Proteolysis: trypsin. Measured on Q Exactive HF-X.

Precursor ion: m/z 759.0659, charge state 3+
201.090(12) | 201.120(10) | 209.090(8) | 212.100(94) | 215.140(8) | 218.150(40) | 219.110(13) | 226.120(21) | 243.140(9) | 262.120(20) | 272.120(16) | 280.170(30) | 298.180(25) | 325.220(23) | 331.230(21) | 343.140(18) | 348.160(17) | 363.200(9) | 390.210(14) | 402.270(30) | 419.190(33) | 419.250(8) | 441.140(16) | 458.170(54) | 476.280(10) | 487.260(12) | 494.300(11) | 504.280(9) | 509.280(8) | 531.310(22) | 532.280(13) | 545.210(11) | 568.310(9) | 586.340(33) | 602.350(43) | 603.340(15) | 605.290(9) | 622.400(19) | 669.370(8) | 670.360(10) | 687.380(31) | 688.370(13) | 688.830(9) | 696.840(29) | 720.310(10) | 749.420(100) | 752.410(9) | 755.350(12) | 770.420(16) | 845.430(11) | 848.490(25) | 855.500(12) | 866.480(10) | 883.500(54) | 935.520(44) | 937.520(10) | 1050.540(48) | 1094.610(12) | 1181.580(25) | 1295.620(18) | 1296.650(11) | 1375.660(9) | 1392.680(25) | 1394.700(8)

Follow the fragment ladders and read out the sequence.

The uncharged mass of the precursor at m/z 759.0659 (3+) is 2274.176 Da.

The y ions, taken from the C-terminus, build up from water plus a proton (19.018):
y2 218.150: +199.132 = a gap consistent with A + K
y3 331.230: +113.080 = L/I
y4 402.270: +71.040 = A
y5 531.310: +129.040 = E
y6 602.350: +71.040 = A
y7 749.420: +147.070 = F
y8 848.490: +99.070 = V
y9 935.520: +87.030 = S
y10 1050.540: +115.020 = D
y11 1181.580: +131.040 = M
y12 1295.620: +114.040 = N
y13 1392.680: +97.060 = P
From the final y ion to the full peptide (MH+): 882.50 = a stretch of undetermined residues

Take a proton (1.007) as the start and read the b series from the N-terminus:
b2 262.120: +261.113 = a gap consistent with F + N
b3 390.210: +128.090 = K
b4 487.260: +97.050 = P
b5 586.340: +99.080 = V
b7 770.420: +184.080 = a gap consistent with P + S
b8 883.500: +113.080 = L/I
b10 1094.610: +211.110 = a gap consistent with N + P

The steps fix [gap 261.113]KPV[gap 184.080]LPNMDSVFAEAL[gap 199.132], where a mass stands for residues that they leave open. I and L are not distinguished.

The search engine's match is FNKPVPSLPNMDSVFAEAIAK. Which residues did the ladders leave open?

FN accounts for the 261.113 gap (calc. 261.111).
PS accounts for the 184.080 gap (calc. 184.085).
AK accounts for the 199.132 gap (calc. 199.132).
Total: 2274.172 Da calculated, 2274.176 Da from the precursor.

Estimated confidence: 0.99
Interpreted peaks:
* 749.420 = y7
* 883.500 = b8
* 458.170 = PNMD internal
* 1050.540 = y10
* 935.520 = y9
* 602.350 = y6
* 218.150 = y2
* 586.340 = b5
* 419.190 = FAEA internal
* 402.270 = y4
* 696.840 = y13^2
* 848.490 = y8
* 1181.580 = y11
* 1392.680 = y13
* 325.220 = KPV internal
* 531.310 = y5
* 331.230 = y3
* 262.120 = b2
* 1295.620 = y12
* 343.140 = PNM internal
* 770.420 = b7
* 390.210 = b3
* 487.260 = b4
* 1094.610 = b10
* 845.430 = y16^2
* 494.300 = PVPSL internal
* 866.480 = b8-NH3
* 201.120 = y2-NH3
* 1375.660 = y13-NH3
* 752.410 = b7-H2O